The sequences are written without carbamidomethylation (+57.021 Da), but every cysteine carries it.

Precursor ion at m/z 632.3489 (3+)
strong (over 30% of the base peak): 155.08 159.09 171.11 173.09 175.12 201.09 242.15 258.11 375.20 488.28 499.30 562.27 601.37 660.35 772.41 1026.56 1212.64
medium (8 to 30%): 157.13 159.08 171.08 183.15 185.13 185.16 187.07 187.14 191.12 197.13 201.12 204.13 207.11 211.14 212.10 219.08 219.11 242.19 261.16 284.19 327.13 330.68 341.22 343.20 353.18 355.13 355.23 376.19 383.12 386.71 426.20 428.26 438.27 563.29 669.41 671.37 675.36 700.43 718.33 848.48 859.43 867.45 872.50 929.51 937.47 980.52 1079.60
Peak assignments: 204.13: y2 +GK; 261.16: y3 +G; 375.20: y4 +N; 488.28: y5 +L; 601.37: y6 +L; 700.43: y7 +V; 929.51: y9 +ND; 1026.56: y10 +P; 1212.64: y11 +W; 201.09: b2 +AE; 258.11: b3 +G; 353.18: b4-18; 173.09: a2; 242.15: internal-GLA; 327.13: internal-PND; 341.22: internal-LLN; 355.23: internal-GLAL; 426.20: internal-PNDV; 428.26: internal-LKW; 499.30: internal-ALKW; 159.09: W immonium
Candidates, best first:
1. AEGLALKWPNDVLLNGGK: 99%
Mods: none
Precursor mass error: -3.4 ppm
Intensity explained: 45%
Backbone bonds with an ion: 11 of 17
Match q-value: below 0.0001
Protein: biotin--[biotin carboxyl-carrier protein] ligase (SPO2762, Q5LPT7)
Protein positions: 96-113
Protein's organism: Ruegeria pomeroyi
Observed mass: 1894.025 Da
Stretches of unproven order: A1-E2, L4-K7, N10-D11, G17-K18

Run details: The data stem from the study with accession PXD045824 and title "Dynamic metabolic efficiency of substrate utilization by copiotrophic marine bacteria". The study covers Alteromonas macleodii and Ruegeria pomeroyi DSS-3. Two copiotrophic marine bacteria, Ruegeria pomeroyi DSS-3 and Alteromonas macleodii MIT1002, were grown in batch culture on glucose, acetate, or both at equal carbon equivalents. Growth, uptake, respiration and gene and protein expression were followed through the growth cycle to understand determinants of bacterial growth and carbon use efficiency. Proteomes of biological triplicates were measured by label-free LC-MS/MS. Sample details: strain: DSS-3; material: cells; medium: acetate. Proteolysis was carried out with trypsin. For these measurements the instrument was Orbitrap Fusion.